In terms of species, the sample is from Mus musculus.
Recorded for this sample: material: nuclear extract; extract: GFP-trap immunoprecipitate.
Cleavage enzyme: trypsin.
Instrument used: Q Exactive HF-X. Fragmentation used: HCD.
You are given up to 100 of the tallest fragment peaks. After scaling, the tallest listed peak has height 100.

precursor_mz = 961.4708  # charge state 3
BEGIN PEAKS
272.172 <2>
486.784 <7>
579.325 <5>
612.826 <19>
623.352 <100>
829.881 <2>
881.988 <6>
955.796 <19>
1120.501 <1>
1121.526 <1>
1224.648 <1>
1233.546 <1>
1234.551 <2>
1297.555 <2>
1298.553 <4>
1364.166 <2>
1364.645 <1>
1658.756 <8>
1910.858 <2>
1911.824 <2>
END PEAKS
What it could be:
1. RTGYEQFHSGPSPVDHDSLESKRPR (prob. 60%)
2. another sequence or form (prob. 40%)
Neutral mass: 2881.391 Da
Peak assignments:
272.172  y2+
486.784  y8++
612.826  y10++
829.881  b15++
955.796  parent-NH3+++
1120.501  b20++
1224.648  y10+
1658.756  b15+
1910.858  b17+